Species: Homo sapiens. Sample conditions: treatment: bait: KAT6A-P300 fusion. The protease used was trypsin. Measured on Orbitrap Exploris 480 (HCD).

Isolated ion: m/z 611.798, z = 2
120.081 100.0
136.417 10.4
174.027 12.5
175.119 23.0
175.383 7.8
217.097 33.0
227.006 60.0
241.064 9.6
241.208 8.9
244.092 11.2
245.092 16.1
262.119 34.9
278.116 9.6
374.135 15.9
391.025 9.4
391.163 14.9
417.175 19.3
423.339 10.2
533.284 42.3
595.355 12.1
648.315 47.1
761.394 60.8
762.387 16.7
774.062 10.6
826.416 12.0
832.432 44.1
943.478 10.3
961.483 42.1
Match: FNEALDIMNR
Posterior probability: 99%
Close rivals: none in contention
Chemical formula: C52H83N15O17S; Calculated mass: 1221.5812 Da; Share of listed intensity explained: 66%; Backbone bonds with an ion: 6 of 9; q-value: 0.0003
Ion assignments:
120.081,imm. F
761.394,y6
648.315,y5
832.432,y7
533.284,y4
961.483,y8
262.119,b2
175.119,y1
245.092,b2-NH3
374.135,b3-NH3
391.163,b3
244.092,int(NE)
943.478,y8-H2O